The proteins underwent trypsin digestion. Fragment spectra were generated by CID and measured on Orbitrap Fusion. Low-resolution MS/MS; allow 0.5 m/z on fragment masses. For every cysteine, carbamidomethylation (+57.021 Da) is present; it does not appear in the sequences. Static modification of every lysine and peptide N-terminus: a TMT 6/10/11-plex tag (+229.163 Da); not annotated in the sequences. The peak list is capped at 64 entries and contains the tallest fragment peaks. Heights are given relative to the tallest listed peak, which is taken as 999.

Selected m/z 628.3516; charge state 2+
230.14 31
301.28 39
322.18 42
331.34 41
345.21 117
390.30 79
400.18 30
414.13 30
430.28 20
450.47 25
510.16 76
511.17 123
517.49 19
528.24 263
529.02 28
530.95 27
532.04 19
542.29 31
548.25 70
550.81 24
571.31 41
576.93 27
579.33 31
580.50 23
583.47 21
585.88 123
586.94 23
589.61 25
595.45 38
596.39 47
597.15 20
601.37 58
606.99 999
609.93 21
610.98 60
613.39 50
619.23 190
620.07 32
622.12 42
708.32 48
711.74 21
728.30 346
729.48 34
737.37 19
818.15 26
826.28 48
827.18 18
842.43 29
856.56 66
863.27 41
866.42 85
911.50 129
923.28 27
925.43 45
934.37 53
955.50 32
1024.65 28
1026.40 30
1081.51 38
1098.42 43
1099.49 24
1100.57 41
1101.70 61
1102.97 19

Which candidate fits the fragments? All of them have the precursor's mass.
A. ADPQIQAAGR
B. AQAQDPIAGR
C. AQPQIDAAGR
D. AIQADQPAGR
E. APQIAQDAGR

D fits best.

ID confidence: 99%
Explained peaks: 400.18 -> y4, 528.24 -> y5, 842.43 -> y8, 955.50 -> y9, 301.28 -> b1, 414.13 -> b2, 542.29 -> b3, 613.39 -> b4, 728.30 -> b5, 856.56 -> b6, 1024.65 -> b8, 1081.51 -> b9, 511.17 -> y5-NH3, 595.45 -> b4-H2O, 596.39 -> b4-NH3, 619.23 -> precursor-H2O^2, 729.48 -> b5 M+1